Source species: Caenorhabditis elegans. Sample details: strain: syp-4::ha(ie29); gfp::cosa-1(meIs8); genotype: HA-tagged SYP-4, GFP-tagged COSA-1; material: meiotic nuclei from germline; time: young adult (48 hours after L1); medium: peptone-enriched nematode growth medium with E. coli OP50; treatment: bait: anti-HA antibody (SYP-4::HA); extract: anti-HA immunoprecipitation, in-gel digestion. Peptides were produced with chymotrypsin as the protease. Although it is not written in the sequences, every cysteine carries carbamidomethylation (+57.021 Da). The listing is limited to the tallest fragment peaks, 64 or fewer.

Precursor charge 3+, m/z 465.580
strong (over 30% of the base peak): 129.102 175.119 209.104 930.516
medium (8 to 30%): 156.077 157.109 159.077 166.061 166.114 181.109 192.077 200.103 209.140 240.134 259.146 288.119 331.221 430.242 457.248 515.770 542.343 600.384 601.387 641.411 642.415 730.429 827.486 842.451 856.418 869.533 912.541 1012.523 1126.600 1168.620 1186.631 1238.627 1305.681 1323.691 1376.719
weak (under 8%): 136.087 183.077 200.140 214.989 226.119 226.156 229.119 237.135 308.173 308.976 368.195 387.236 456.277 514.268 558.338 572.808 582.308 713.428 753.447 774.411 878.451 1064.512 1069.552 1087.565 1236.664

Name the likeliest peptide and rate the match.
{"AHVERVGEADRR": "99%"}

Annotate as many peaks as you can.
{"y1-H2O": 157.11, "y2++": 166.11, "y1": 175.12, "a2": 181.11, "b2": 209.10, "y4++": 259.15, "b3": 308.17, "y2": 331.22, "b8": 878.45, "b10": 1064.51, "y9-H2O": 1069.55, "y9": 1087.57, "y10-H2O": 1168.62, "y10": 1186.63, "y11-H2O": 1305.68, "y11": 1323.69}

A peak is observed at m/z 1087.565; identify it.
The peak at m/z 1087.565 is assigned to y9, which represents the last 9 residues (ERVGEADRR), charge 1+.